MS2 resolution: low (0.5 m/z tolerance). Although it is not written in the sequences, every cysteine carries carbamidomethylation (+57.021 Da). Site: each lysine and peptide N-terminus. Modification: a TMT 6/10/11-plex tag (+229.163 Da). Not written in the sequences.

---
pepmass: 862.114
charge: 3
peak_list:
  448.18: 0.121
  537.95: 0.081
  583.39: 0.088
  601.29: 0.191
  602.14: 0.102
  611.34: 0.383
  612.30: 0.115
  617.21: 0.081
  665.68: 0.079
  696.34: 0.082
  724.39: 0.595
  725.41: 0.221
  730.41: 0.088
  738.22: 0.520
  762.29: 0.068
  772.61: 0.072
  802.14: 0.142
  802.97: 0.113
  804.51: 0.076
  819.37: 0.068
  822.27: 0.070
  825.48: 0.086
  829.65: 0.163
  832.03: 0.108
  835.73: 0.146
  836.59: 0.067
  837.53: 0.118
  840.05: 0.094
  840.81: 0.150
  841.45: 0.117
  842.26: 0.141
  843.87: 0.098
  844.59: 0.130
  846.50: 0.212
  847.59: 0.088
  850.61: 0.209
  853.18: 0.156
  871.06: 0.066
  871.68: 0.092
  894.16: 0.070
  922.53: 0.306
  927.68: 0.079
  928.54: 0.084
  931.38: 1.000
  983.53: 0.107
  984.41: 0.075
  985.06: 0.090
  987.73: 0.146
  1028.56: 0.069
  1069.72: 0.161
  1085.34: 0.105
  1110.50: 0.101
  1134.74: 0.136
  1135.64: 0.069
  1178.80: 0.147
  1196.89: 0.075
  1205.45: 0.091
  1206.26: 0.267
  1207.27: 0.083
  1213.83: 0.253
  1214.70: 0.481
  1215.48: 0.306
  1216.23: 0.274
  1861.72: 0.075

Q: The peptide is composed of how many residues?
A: A total of 18 residues.

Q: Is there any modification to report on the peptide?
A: No.

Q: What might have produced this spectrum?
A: SMYIPCEGSENKLSNLQR (98%)

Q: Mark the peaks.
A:
448.18 → b2
583.39 → a3
601.29 → y8++
611.34 → b3
612.30 → b3 isotope
617.21 → y5
696.34 → a4
724.39 → b4
725.41 → b4 isotope
730.41 → y6
738.22 → y11++
931.38 → y14++
987.73 → y15++
1085.34 → b15++
1110.50 → b7
1134.74 → y17++
1196.89 → b17-H2O++
1205.45 → b17++

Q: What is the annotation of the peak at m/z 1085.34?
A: The signal at m/z 1085.34 is annotated b15++: the first 15 residues (SMYIPCEGSENKLSN), charge 2+.

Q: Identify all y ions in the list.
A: y5, y6, y8, y11, y14, y15 and y17.

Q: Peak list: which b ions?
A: b2, b3, b4, b7, b15 and b17.